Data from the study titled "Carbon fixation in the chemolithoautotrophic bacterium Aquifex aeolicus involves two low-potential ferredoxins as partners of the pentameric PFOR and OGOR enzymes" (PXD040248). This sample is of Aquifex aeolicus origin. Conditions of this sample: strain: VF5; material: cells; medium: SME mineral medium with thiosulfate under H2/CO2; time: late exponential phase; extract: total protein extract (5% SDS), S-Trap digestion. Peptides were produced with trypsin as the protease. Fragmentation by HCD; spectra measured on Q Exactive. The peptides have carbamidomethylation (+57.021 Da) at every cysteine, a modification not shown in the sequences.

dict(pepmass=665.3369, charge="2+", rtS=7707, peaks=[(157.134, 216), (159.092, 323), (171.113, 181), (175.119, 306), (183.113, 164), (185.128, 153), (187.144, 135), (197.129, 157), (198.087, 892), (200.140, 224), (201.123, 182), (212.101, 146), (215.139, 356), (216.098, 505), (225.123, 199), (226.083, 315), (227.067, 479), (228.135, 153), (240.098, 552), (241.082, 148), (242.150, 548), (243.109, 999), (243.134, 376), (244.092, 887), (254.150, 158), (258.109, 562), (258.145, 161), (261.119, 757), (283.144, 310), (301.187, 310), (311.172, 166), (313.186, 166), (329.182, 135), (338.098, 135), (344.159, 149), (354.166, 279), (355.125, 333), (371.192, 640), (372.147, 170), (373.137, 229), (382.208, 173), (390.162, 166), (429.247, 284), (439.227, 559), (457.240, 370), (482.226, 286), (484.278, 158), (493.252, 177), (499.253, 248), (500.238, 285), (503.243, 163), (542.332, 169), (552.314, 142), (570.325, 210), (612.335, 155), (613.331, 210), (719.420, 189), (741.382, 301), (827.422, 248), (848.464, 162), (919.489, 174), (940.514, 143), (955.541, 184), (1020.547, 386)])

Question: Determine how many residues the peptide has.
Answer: Residue count: 13.

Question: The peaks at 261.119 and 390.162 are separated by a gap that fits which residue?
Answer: For a gap of 129.043, the match is glutamate (E), with residue mass 129.043.

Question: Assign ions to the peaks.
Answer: 261.119 -> y2 +QN | 390.162 -> y3 +E | 503.243 -> y4 +L | 216.098 -> b3 +GSA | 329.182 -> b4 +L | 457.240 -> b6 +GA | 570.325 -> b7 +L | 827.422 -> b9 +QE | 940.514 -> b10 +L | 243.109 -> y2-H2O | 244.092 -> y2-NH3 | 372.147 -> y3-H2O | 373.137 -> y3-NH3 | 198.087 -> b3-H2O | 311.172 -> b4-H2O | 439.227 -> b6-H2O | 552.314 -> b7-H2O | 301.187 -> a4 | 429.247 -> a6 | 542.332 -> a7 | 242.150 -> internal-ALG | 313.186 -> internal-ALQ | 371.192 -> internal-LQE | 484.278 -> internal-LQEL | 500.238 -> internal-QELE

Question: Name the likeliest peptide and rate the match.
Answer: {"GSALGALQELEQN": "99%"}

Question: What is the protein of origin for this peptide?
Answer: Elongation factor Tu (tufA, O66429), residues 177 to 189.

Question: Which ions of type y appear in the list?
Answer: y2, y3 and y4.

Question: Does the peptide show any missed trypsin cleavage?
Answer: There are none.